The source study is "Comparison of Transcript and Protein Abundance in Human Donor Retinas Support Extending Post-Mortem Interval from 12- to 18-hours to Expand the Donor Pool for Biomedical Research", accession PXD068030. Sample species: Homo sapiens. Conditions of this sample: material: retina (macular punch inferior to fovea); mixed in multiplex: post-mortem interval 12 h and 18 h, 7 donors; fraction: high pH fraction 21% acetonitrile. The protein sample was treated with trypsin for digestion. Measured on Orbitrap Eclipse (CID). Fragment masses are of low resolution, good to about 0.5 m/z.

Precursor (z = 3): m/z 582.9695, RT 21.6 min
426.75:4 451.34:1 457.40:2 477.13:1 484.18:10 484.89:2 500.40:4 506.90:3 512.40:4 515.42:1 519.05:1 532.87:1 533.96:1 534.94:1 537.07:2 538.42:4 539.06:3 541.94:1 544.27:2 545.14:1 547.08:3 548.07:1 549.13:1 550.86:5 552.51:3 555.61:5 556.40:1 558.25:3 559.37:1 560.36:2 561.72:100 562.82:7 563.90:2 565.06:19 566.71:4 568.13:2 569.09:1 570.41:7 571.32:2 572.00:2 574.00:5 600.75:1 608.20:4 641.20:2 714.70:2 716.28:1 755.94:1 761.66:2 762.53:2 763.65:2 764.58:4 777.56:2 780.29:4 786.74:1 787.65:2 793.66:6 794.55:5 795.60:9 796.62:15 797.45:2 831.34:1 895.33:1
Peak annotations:
b3^2	484.18
b5-H2O^2 or b5-NH3^2	561.72
b5^2	570.41
y6	608.20
y8	780.29
Peptide candidates:
1. [TMTpro]-K[TMTpro]DDGDAAM[Oxidation]GSR - 98%
Theoretical neutral mass: 1745.8863 Da
Error: +0.2 ppm
Intensity explained: 43%
Backbone bonds with an ion: 2 of 10
Protein's organism: Homo sapiens
Residues whose order the peaks leave open: K1-D3, G4-D5, A6-R11